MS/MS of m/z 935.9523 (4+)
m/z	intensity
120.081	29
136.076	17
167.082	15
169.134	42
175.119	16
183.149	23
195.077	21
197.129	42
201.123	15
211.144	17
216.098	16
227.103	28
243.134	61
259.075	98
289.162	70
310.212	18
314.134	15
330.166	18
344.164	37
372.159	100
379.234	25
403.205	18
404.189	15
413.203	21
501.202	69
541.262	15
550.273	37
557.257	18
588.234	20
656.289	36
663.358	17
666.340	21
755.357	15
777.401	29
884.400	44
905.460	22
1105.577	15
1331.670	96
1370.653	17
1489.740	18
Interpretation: QMLESSGDPLPLSDQ(+0.98)DVEPVLSAPESLQNLFNNR
Probability: 45%
Close rivals: Q(+0.98)MLESSGDPLPLSDQDVEPVLSAPESLQNLFNNR (30%); QMLESSGDPLPLSDQDVEPVLSAPESLQNLFNNR via the M+1 peak (15%)
From protein: Protein virilizer homolog (VIRMA, Q69YN4) | Protein positions: 1482-1515
Interpreted peaks (top candidate):
mz,ion
1331.670,y11
289.162,y2
550.273,y4
777.401,y6
120.081,immonium F
905.460,y7
666.340,y11^2
413.203,int(PLSD)
330.166,int(LES)
1489.740,y13
403.205,y3
310.212,int(PVL)
663.358,y5
175.119,y1
1105.577,y9
314.134,int(PES)

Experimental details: The sample originates from Homo sapiens. Recorded for this sample: material: T lymphocyte nuclei; silac mix: resting vs IL-2 stimulated 5 min. Protease: trypsin. Method used for fragmentation: HCD.